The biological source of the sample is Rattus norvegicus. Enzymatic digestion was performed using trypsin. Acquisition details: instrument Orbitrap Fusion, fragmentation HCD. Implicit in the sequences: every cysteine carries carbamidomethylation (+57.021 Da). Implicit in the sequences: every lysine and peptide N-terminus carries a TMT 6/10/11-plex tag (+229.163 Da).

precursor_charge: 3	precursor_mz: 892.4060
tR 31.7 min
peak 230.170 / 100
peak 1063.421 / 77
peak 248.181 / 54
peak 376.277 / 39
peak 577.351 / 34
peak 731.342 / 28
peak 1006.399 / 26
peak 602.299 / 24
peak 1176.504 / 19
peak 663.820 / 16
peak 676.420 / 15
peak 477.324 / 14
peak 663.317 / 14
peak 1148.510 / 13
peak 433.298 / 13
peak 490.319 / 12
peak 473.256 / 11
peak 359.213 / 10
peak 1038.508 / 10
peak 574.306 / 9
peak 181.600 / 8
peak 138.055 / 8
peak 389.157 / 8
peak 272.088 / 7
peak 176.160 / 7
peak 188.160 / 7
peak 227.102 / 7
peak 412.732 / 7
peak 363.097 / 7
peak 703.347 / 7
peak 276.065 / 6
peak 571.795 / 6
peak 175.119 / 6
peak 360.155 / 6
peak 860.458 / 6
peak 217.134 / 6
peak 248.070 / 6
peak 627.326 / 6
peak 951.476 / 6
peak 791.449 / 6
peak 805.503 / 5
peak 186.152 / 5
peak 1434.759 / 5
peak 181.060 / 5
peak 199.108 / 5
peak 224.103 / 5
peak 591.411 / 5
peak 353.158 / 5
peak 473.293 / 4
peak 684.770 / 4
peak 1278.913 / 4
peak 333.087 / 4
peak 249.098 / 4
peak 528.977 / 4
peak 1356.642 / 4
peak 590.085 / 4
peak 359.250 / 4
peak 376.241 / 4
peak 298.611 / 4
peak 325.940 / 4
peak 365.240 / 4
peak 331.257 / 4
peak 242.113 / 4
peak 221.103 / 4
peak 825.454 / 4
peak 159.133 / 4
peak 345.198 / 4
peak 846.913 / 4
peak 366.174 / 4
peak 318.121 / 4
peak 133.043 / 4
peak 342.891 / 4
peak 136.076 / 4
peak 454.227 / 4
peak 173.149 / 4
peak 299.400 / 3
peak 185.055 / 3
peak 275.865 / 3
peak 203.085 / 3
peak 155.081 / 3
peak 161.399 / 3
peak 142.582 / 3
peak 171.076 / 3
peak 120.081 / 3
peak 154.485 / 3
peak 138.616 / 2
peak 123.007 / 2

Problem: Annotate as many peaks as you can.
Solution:
376.277 y1 +K
490.319 y2 +N
577.351 y3 +S
676.420 y4 +V
791.449 y5 +D
951.476 y6 +C
1038.508 y7 +S
359.213 b1 +E
473.256 b2 +N
602.299 b3 +E
731.342 b4 +E
1006.399 b6 +CD
1063.421 b7 +G
1176.504 b8 +L
359.250 y1-NH3
473.293 y2-NH3
574.306 a3
703.347 a4
1148.510 a8
333.087 int. CDG
363.097 int. SCD
133.043 imm. C(cam)
230.170 whole tag

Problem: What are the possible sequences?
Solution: ENEECDGLMASTASCDVSNK - 0.99

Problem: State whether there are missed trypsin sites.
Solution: None present.

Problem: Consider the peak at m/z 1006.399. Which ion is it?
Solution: Peak m/z 1006.399 -> b6: the first 6 residues (ENEECD), charge 1+.

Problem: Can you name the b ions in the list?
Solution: b1, b2, b3, b4, b6, b7 and b8.